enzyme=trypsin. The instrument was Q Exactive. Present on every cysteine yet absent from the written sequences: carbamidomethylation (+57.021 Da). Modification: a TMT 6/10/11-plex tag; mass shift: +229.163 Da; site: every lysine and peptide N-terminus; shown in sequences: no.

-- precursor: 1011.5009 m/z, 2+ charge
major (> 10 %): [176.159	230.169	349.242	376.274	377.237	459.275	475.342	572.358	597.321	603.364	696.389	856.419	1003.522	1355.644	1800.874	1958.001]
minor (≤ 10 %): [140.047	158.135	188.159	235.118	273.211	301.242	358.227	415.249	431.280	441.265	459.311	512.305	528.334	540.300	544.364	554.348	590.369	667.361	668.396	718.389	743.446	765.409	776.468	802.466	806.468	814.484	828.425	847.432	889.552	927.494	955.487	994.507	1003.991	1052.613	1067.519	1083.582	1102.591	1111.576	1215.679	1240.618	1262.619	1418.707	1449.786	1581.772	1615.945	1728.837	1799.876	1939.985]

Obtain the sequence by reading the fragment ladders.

The precursor ion (m/z 1011.5009, charge 2+) has a neutral mass of 2020.987 Da.

y series, read from the C-terminus, beginning at water plus a proton (19.018):
y1 376.274: +357.256 = K(+229.16)
y? 667.361: +291.087 = a gap consistent with C(+57.02) + M
y? 1067.519: +400.158 = an unassigned stretch
From the final y ion to the full peptide (MH+): 954.48 = an unassigned stretch

Start at 1.007 (a proton) and follow the b series from the N-terminus:
b1 377.237: +376.230 = F with the terminal +229.16
b2 540.300: +163.063 = Y
b3 597.321: +57.021 = G
b4 696.389: +99.068 = V
b5 856.419: +160.030 = C(+57.02)
b6 955.487: +99.068 = V
b? 1111.576: +156.089 = a gap consistent with R, or G + V
b? 1240.618: +129.042 = E
b? 1355.644: +115.026 = D

So far the sequence reads FYGVCV<gap 156.089>ED<gap 291.087>K, with masses in place of the unread parts.

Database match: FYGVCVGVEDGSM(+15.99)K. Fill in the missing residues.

156.089 = GV (calculated 156.090)
291.087 = GSM(+15.99) (calculated 291.089)
Peptide mass: 2021.000 Da (calculated).

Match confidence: 0.99
Interpreted peaks:
376.274: y1
667.361: y4
1067.519: y8
377.237: b1
540.300: b2
597.321: b3
696.389: b4
856.419: b5
955.487: b6
1111.576: b8
1240.618: b9
1355.644: b10
459.311: y2-CH4SO
603.364: y4-CH4SO
718.389: y5-CH4SO
847.432: y6-CH4SO
1003.522: y8-CH4SO
1102.591: y9-CH4SO
1262.619: y10-CH4SO
1418.707: y12-CH4SO
1581.772: y13-CH4SO
349.242: a1
512.305: a2
668.396: a4
828.425: a5
927.494: a6
1083.582: a8
230.169: whole tag